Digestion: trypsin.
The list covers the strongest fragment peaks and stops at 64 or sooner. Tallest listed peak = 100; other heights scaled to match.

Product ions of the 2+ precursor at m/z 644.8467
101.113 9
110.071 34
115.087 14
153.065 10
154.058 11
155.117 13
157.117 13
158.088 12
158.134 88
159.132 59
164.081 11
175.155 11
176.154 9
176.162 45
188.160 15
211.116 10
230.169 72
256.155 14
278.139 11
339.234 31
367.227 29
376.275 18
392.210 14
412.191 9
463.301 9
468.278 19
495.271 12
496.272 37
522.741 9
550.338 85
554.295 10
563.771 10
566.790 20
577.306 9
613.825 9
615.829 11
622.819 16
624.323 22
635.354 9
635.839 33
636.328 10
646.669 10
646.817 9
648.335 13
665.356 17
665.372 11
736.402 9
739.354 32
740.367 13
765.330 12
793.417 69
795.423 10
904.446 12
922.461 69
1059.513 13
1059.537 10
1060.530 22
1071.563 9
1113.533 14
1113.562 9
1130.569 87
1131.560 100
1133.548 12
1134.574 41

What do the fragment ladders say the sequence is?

Precursor (2+) at m/z 644.8467: neutral mass 1287.679 Da.

The y series goes from the C-terminus, and its starting value is water plus a proton (19.018):
y1 376.275: +357.257 = K(+229.16)
y2 463.301: +87.026 = S
y3 550.338: +87.037 = S
y4 665.372: +115.034 = D
y5 736.402: +71.030 = A
y6 793.417: +57.015 = G
y7 922.461: +129.044 = E
Difference between MH+ and the last y ion: 366.23 = H with the terminal +229.16

b ions read from the N-terminal end; the starting point is a proton (1.007):
b1 367.227: +366.220 = H with the terminal +229.16
b2 496.272: +129.045 = E
b? 624.323: +128.051 = perhaps Q, or A + G (order unknown)
b? 739.354: +115.031 = D
Remainder from the last b ion to MH+ minus water: 531.32 = residues left unassigned

Matched to (tmt)-HEGADSSK(tmt), 1287.682 Da calc.

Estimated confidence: 99%
Ion assignments: 376.275 y1, 463.301 y2, 550.338 y3, 665.372 y4, 736.402 y5, 793.417 y6, 922.461 y7, 367.227 b1, 496.272 b2, 624.323 b4, 739.354 b5, 648.335 y4-NH3, 904.446 y7-H2O, 339.234 a1, 468.278 a2, 635.839 precursor-H2O++, 636.328 precursor-NH3++, 110.071 Imm-H, 230.169 intact tag